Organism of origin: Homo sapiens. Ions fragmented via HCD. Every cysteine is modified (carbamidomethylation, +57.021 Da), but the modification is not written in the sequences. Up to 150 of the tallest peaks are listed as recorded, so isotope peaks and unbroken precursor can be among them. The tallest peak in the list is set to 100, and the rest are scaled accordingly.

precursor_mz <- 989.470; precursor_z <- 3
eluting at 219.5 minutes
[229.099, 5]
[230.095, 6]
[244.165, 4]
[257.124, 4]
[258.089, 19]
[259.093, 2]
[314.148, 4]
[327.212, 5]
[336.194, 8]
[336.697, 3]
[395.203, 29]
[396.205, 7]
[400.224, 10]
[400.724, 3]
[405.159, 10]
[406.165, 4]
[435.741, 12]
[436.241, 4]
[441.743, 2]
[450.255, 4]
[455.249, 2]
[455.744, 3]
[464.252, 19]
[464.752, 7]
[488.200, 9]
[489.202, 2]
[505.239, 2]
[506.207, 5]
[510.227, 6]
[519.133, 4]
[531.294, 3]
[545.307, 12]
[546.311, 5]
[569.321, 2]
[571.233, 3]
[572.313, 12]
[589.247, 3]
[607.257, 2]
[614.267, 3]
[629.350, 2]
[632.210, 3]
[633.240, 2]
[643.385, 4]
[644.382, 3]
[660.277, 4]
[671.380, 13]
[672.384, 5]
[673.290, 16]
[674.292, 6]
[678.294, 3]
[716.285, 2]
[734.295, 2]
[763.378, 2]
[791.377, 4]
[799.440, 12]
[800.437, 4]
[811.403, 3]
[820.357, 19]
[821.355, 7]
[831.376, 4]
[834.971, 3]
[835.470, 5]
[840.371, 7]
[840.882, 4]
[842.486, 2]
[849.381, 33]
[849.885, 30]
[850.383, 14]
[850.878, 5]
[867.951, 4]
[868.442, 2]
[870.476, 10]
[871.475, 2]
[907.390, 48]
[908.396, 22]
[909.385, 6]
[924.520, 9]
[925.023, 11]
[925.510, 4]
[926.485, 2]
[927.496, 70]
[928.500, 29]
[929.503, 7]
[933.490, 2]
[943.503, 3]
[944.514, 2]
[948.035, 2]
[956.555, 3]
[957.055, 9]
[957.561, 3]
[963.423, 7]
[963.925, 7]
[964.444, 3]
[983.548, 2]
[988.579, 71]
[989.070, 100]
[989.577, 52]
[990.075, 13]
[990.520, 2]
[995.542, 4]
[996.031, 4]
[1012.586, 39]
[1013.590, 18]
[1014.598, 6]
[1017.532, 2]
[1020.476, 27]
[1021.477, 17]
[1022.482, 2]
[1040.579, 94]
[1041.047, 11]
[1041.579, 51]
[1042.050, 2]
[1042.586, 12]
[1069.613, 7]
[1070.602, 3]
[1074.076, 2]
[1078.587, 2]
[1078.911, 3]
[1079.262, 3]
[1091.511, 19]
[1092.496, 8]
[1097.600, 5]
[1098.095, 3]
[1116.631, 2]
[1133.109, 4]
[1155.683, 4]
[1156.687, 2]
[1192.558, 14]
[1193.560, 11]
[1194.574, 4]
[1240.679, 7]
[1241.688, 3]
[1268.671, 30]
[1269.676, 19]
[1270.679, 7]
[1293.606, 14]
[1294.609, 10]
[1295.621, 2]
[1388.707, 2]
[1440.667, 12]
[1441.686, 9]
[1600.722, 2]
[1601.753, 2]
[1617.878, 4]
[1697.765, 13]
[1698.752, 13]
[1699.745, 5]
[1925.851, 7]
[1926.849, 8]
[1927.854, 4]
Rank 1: RAVSTGVQAGIPMPCFTTALSFYDGYR selected as M+1 (0.90)
PTMs: only the fixed ones
Theoretical neutral mass: 2964.4262 Da
Intensity explained: 67%
Organism: Homo sapiens
Residues whose order the peaks leave open: R1-V3, S4-G6, P14-C15, G25-R27
Peaks accounted for:
229.099: PM internal
230.095: PC-CO internal
257.124: QAG internal
258.089: PC internal
259.093: PC internal isotope
327.212: b3+
336.194: b7++
336.697: b7++ isotope
395.203: y3+
396.205: y3+ isotope
400.224: b8++
400.724: b8++ isotope
405.159: PCF internal
406.165: PCF internal isotope
435.741: b9++
436.241: b9++ isotope
455.249: b10-H2O++
464.252: b10++
464.752: b10++ isotope
506.207: PCFT internal
510.227: y4+
569.321: b12++
572.313: b6+
643.385: a7+
644.382: a7+ isotope
671.380: b7+
672.384: b7+ isotope
673.290: y5+
674.292: y5+ isotope
734.295: PMPCFT internal
763.378: b15++
799.440: b8+
800.437: b8+ isotope
820.357: y6+
821.355: y6+ isotope
840.371: y14-H2O++
842.486: a9+
849.381: y14++
849.885: y14++ isotope
850.383: y14++ 2nd isotope
850.878: y14++ 3rd isotope
870.476: b9+
871.475: b9+ isotope
907.390: y7+
908.396: y7+ isotope
927.496: b10+
928.500: b10+ isotope
929.503: b10+ 2nd isotope
963.423: y16++
963.925: y16++ isotope
1012.586: a11+
1013.590: a11+ isotope
1014.598: a11+ 2nd isotope
1020.476: y8+
1021.477: y8+ isotope
1022.482: y8+ 2nd isotope
1040.579: b11+
1041.579: b11+ isotope
1042.586: b11+ 2nd isotope
1091.511: y9+
1192.558: y10+
1193.560: y10+ isotope
1194.574: y10+ 2nd isotope
1240.679: a13+
1241.688: a13+ isotope
1268.671: b13+
1269.676: b13+ isotope
1270.679: b13+ 2nd isotope
1293.606: y11+
1294.609: y11+ isotope
1295.621: y11+ 2nd isotope
1440.667: y12+
1697.765: y14+
1925.851: y16+
1926.849: y16+ isotope
1927.854: y16+ 2nd isotope